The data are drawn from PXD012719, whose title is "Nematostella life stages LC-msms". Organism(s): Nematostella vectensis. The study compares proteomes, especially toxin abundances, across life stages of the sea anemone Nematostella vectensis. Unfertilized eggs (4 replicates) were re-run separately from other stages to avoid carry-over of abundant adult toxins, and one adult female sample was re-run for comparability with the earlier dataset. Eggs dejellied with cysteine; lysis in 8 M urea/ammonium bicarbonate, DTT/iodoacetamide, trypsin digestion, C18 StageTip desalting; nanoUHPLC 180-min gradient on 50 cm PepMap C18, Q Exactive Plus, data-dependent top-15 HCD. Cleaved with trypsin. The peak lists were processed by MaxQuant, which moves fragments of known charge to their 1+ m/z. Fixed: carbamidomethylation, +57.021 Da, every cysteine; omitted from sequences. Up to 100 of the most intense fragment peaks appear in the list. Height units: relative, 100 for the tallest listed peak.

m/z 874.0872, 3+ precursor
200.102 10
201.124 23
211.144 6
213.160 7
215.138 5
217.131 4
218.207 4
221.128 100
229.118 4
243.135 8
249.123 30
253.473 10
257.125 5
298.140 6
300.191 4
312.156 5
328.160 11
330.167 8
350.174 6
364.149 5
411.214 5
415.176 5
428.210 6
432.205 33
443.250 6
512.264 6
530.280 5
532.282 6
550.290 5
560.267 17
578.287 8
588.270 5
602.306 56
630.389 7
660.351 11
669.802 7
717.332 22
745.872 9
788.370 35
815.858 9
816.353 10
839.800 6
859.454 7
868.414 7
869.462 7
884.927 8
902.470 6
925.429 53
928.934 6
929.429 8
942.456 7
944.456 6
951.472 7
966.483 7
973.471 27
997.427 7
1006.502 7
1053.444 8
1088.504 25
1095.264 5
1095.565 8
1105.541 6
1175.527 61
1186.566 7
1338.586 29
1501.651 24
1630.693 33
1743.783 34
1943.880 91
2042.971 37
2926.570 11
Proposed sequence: TFTDLVSLIEYYSYHADGLPCR, probability 99%
Modifications: only the fixed ones
Monoisotopic mass: 2619.2315 Da
Precursor error: +3.1 ppm
Intensity explained: 78%
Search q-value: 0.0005
Order not shown by the fragments: T1-F2, D4-L5, G18-L19, P20-R22
Interpreted peaks: 432.205 y3; 602.306 y5; 717.332 y6; 788.370 y7; 925.429 y8; 1088.504 y9; 1175.527 y10; 588.270 y10^2; 1338.586 y11; 669.802 y11^2; 1501.651 y12; 1630.693 y13; 815.858 y13^2; 1743.783 y14; 928.934 y15^2; 1943.880 y16; 2042.971 y17; 1186.566 y20^2; 249.123 b2; 350.174 b3; 578.287 b5; 415.176 y3-NH3; 560.267 b5-H2O; 859.454 b8-H2O; 221.128 a2; 550.290 a5; 868.414 p-NH3^3; 201.124 int SL; 211.144 int LP; 213.160 int LV; 215.138 int IE-CO; 229.118 int DL; 243.135 int IE; 300.191 int LVS; 312.156 int TDL-H2O; 330.167 int TDL; 364.149 int FTD; 443.250 int SLIE; 816.353 y13^2 iso1; 929.429 y15^2 iso1